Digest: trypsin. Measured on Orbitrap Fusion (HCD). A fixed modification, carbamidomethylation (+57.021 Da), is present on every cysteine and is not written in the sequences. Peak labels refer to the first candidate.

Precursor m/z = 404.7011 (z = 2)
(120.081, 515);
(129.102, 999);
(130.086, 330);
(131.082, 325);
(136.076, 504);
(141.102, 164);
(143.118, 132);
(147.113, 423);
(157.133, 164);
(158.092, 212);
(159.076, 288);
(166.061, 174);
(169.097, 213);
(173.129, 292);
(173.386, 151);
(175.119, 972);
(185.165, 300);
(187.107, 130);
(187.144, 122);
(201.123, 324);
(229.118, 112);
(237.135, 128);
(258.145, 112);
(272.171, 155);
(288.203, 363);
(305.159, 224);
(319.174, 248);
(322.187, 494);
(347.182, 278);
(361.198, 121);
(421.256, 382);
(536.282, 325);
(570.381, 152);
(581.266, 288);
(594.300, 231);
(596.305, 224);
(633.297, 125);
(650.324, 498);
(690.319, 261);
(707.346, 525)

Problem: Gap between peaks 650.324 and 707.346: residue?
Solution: The match is glycine (G): gap 57.022, residue mass 57.021.

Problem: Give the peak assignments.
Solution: y1 +R (175.119), y2 +F (322.187), y3 +V (421.256), y4 +D (536.282), y5 +N (650.324), y6 +G (707.346), b2 +TG (159.076), y1-NH3 (158.092), y2-NH3 (305.159), y5-NH3 (633.297), y6-NH3 (690.319), a2 (131.082), immonium F (120.081)

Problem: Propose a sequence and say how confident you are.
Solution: TGNDVFR
Estimated confidence: 0.99

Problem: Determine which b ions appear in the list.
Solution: b2.

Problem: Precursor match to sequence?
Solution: That is an error of +0.2 ppm, since the calculated m/z is 404.7010.

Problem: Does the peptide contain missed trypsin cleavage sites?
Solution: No site was missed.

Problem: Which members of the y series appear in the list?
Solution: y1, y2, y3, y4, y5 and y6.